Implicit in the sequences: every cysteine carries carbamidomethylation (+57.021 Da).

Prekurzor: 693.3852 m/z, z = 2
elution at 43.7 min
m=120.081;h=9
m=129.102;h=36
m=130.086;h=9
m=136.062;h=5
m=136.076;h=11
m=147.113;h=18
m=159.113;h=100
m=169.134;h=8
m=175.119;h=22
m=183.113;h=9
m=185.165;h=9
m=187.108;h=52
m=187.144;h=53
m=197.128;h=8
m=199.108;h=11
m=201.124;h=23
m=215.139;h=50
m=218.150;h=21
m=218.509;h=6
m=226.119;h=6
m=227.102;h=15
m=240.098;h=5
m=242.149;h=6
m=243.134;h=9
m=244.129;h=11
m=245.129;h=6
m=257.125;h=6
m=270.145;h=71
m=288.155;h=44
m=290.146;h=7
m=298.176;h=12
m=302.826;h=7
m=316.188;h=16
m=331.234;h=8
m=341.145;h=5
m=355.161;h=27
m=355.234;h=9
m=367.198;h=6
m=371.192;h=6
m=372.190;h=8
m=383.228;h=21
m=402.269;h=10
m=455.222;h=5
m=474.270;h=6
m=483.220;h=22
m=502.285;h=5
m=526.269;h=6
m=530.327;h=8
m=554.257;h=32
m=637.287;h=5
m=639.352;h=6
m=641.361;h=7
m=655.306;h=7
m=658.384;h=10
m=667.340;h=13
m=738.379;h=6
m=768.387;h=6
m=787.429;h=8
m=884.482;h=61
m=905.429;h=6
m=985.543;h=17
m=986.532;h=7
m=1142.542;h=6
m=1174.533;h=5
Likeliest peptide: SVTLTPEQQAIAK (confident)
Molecular formula: C60H104N16O21
Monoisotopic mass: 1384.7562 Da
Precursor error: -0.3 ppm
Intensity explained: 77%
Backbone bonds with an ion: 11 of 12
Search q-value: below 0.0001
Taxon: Proteus mirabilis
What each peak is: y1 = 147.113, y2 = 218.150, y3 = 331.234, y4 = 402.269, y5 = 530.327, y6 = 658.384, y7 = 787.429, y8 = 884.482, y9 = 985.543, b2 = 187.108, b3 = 288.155, b5 = 502.285, y1-H2O = 129.102, y1-NH3 = 130.086, y2-NH3 = 201.124, y6-NH3 = 641.361, b3-H2O = 270.145, b4-H2O = 383.228, a2 = 159.113, internal TL-CO = 187.144, internal TL-H2O = 197.128, internal TP = 199.108, internal TL = 215.139, internal PE = 227.102, internal QQ = 257.125, internal TLT-H2O = 298.176, internal TLT = 316.188, internal PEQ = 355.161, internal PEQQ = 483.220, internal PEQQA = 554.257, internal PEQQAI = 667.340

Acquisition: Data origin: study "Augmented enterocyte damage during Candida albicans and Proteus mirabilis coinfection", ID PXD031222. Organisms in this study: Candida albicans and Proteus mirabilis HI4320. Recorded for this sample: strain: HI4320; medium: KBM cell culture medium; treatment: none (unconditioned medium); time: 5 h. Protein cleavage by trypsin. The mass spectrometer used for acquisition was Q Exactive HF.